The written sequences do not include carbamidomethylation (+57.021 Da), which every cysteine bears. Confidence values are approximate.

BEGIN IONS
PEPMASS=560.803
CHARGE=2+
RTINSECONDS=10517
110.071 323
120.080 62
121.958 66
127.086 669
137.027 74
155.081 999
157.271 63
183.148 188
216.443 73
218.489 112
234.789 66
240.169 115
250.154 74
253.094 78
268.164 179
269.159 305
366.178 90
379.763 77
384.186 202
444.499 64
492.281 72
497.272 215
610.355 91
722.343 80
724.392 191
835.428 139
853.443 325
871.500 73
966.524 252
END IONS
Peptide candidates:
- GPLENLLDHL, probability 0.99
Modifications: none
Chemical formula: C50H81N13O16
Calculated monoisotopic mass: 1119.5924 Da
Matched intensity: 80%
Bond coverage: 7 of 9
Protein: Chlorophyll a-b binding protein, chloroplastic (LOC112296073, A0A2K1IZ77)
Observed mass: 1119.591 Da
Specificity: one end was not made by the enzyme
Peak assignments:
110.071 → immonium H
127.086 → a2
155.081 → b2
240.169 → a3
250.154 → b3-H2O
253.094 → internal-DH
268.164 → b3
269.159 → y2
366.178 → y3-H2O
384.186 → y3
497.272 → y4
610.355 → y5
724.392 → y6
835.428 → b8-NH3
853.443 → y7
966.524 → y8

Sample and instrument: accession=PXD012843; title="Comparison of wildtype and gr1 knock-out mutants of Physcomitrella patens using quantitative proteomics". Sample source (organism): Physcomitrium patens. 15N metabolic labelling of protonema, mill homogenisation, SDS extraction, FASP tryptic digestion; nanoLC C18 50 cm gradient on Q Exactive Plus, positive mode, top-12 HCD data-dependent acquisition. Sample details: material: protonema; treatment: high light; time: 1 h; mixed genotypes: wild type background (plastid roGFP2 sensor line) and gr1 knockout. Digestion protease: trypsin. Peptide fragmentation: HCD.